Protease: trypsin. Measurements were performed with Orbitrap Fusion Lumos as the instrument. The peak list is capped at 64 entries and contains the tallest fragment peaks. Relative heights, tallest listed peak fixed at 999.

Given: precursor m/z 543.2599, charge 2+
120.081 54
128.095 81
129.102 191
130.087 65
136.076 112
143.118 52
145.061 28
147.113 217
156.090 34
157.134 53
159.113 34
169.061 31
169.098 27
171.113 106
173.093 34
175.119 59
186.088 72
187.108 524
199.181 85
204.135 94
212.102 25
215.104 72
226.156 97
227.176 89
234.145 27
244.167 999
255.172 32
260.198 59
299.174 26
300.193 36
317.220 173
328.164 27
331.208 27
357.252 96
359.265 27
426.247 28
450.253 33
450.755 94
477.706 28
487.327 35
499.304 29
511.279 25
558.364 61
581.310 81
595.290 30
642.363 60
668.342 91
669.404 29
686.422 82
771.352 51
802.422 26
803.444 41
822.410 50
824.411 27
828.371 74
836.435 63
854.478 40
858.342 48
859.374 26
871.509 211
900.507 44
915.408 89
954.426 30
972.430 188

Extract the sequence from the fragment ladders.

Precursor m/z 543.2599 at 2+ works out to 1084.505 Da neutral mass.

y series from the C-terminal end, starting value H2O + H+ (19.018):
y1 175.119: +156.101 = R
y? 331.208: +156.089 = perhaps R, or G + V (order unknown)
y? 581.310: +250.102 = perhaps S + Y (order unknown)
y? 668.342: +87.032 = S
y? 771.352: +103.010 = C
y? 828.371: +57.019 = G
y? 915.408: +87.037 = S
y? 972.430: +57.022 = G
What remains between the final y ion and the whole peptide (MH+)? 113.08 = L/I

Combined: LGSGCS[250.102 Da][156.089 Da]R. These steps give only the mass of each gap. Read L as L or I.

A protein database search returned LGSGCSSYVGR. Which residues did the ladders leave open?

250.102 Da is SY, whose residues add up to 250.095.
156.089 Da is VG, whose residues add up to 156.090.
Total: 1084.497 Da calculated, 1084.505 Da from the precursor.

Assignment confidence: high, 99%
Identified fragments:
Y immonium 136.076
a2 143.118
b2 171.113
y1 175.119
y3 331.208
y10-H2O++ 477.706
y5 581.310
y6 668.342
y7 771.352
y8 828.371
y9 915.408
y10-H2O 954.426
y10 972.430